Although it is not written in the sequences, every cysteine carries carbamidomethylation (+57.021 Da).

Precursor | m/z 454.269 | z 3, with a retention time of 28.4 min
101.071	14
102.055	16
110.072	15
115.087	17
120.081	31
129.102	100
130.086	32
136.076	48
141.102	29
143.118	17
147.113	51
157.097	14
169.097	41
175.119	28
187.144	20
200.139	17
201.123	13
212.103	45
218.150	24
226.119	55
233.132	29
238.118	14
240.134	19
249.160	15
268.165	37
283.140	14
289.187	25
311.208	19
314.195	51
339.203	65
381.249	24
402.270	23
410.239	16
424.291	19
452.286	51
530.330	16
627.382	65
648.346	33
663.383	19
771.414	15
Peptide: APAVIPNAPQIAAK [near certain, 99%]
Calculated monoisotopic mass: 1359.7874 Da | Intensity explained: 74% | Backbone bonds with an ion: 11 of 13 | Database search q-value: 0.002 | From protein: serine-type D-Ala-D-Ala carboxypeptidase (dacA, B6EIF6) | Location: 26-39
Peak assignments:
* 101.071 = Q immonium
* 129.102 = y1-H2O
* 130.086 = y1-NH3
* 141.102 = a2
* 147.113 = y1
* 169.097 = b2
* 200.139 = y2-H2O
* 201.123 = y2-NH3
* 212.103 = int PN
* 218.150 = y2
* 226.119 = int PQ
* 240.134 = b3
* 268.165 = int PAV
* 283.140 = int PNA
* 289.187 = y3
* 311.208 = a4
* 314.195 = y6^2
* 339.203 = b4
* 381.249 = int PAVI
* 402.270 = y4
* 410.239 = int APQI
* 424.291 = a5
* 452.286 = b5
* 530.330 = y5
* 627.382 = y6
* 663.383 = b7

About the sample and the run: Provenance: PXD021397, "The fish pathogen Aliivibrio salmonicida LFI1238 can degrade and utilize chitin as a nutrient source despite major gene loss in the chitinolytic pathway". Material from Aliivibrio salmonicida LFI1238 was analysed. Digestion: trypsin. The mass spectrometer used was Q Exactive, with HCD as the fragmentation method.